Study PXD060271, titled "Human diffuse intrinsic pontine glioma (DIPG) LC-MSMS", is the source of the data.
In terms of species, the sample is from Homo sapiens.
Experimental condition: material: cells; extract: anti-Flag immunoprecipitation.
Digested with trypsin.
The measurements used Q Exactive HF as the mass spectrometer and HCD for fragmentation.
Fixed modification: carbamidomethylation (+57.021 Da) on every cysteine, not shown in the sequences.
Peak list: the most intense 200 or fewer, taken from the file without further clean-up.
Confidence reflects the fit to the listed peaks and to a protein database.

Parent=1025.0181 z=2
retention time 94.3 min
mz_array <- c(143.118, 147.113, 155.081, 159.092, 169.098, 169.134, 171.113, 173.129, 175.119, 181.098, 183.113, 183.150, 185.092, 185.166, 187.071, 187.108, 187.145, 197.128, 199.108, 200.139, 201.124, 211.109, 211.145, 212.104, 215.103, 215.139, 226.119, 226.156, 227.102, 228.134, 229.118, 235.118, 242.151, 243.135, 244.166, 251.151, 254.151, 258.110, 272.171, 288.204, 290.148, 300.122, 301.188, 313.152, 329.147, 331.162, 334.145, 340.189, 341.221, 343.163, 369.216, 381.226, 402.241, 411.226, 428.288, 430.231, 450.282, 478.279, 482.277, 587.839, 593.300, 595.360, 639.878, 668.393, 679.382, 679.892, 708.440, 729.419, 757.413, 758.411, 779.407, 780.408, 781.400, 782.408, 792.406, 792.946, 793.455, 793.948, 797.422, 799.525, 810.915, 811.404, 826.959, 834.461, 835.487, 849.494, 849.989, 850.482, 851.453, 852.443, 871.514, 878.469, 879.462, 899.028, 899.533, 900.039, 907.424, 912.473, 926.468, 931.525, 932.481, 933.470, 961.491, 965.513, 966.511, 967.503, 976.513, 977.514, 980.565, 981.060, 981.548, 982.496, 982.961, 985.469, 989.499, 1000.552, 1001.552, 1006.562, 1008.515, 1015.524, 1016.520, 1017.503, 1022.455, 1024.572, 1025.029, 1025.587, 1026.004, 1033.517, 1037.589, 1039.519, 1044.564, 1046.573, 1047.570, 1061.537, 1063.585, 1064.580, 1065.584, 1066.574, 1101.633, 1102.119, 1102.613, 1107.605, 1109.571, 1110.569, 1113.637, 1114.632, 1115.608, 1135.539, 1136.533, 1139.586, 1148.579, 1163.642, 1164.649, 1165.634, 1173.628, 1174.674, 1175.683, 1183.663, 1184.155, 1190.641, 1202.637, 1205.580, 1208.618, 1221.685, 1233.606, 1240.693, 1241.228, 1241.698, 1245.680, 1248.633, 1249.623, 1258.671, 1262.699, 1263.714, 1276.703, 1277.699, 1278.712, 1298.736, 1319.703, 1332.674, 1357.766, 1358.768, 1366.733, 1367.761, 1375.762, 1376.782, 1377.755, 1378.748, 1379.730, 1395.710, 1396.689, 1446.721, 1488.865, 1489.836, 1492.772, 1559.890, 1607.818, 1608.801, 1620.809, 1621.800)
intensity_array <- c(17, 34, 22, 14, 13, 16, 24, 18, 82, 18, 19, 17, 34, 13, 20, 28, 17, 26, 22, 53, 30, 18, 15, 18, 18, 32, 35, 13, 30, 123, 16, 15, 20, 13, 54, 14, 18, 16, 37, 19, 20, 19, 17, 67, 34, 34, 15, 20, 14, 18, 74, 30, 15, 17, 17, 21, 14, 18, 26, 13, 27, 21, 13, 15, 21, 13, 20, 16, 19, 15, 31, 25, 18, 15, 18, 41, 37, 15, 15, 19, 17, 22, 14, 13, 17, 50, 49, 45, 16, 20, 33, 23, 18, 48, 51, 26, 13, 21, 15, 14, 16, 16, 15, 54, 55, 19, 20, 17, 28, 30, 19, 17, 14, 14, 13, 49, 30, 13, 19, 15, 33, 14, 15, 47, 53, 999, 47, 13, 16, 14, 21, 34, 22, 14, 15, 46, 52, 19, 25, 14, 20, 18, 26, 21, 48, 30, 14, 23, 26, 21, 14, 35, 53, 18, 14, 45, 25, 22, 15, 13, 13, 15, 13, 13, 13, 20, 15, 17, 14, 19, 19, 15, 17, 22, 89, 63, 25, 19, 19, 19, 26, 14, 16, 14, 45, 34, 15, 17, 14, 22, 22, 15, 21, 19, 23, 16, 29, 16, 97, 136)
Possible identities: {"DVNLDN(+0.98)DVVVSVFETNIR": "medium"}
Identified fragments: y1 (175.119) | a2 (187.108) | b2 (215.103) | y2 (288.204) | b3 (329.147) | y6 (779.407) | y6 M+1 (780.408) | y7 (878.469) | y8 (965.513) | y8 M+1 (966.511) | y17++ (967.503) | y9-H2O (1046.573) | y9-H2O M+1 (1047.570) | y9 (1064.580) | y9 M+1 (1065.584) | y10 (1163.642) | y11-NH3 (1245.680) | y12 (1377.755) | y12 M+1 (1378.748) | y13 (1492.772)